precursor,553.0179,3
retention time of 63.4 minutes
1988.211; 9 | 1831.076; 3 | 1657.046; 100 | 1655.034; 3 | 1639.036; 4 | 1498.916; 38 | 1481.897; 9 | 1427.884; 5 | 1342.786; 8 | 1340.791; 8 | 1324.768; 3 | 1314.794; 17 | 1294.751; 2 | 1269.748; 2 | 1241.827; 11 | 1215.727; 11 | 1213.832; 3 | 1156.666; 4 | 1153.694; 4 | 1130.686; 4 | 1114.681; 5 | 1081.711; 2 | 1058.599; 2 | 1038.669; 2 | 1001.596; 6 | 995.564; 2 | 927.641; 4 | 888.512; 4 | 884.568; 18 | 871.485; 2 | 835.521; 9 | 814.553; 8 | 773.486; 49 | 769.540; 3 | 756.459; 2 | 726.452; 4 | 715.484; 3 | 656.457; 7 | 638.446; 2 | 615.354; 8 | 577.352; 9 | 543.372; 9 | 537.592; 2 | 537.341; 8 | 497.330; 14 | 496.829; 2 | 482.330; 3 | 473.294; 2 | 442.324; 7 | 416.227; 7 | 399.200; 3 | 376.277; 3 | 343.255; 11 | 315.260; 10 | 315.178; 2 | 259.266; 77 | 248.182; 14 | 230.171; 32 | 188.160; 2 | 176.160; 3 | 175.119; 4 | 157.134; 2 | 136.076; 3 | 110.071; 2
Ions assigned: y(1) +R at 175.119; y(4) +PSG at 416.227; y(5) +K(+229.16) at 773.486; y(6) +D at 888.512; y(7) +L at 1001.596; y(8) +L at 1114.681; y(9) +T at 1215.727; y(10) +V at 1314.794; b(1) +(+229.16)-I at 343.255; b(2) +V at 442.324; b(3) +T at 543.372; b(4) +L at 656.457; b(5) +L at 769.540; b(6) +D at 884.568; b(7) +K(+229.16) at 1241.827; y(4)-NH3 at 399.200; y(5)-NH3 at 756.459; y(6)-NH3 at 871.485; b(4)-H2O at 638.446; a(1) at 315.260; a(7) at 1213.832; precursor at 1657.046; cleaved tag at 230.171
Rank 1: (+229.16)-IVTLLDK(+229.16)PSGR (confidence 0.99)
PTMs: a TMT 6/10/11-plex tag on the N-terminus and a TMT 6/10/11-plex tag on K7 | Formula: C69[13C]8H135N17[15N]2O20 | Calculated monoisotopic mass: 1656.0340 Da | Share of listed intensity explained: 52% | Bond coverage: 8 of 10 | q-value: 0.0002 | Precursor neutral mass: 1656.032 Da | Order not fixed by the main ion series: P8-G10

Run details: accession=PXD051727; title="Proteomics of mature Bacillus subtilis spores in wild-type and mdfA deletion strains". This sample is of Bacillus subtilis PY79 origin. Recorded for this sample: strain: PY79; material: mature spores; extract: high pH reversed-phase peptide fraction; fraction: 8. The sample was digested using trypsin. The data come from Orbitrap Fusion.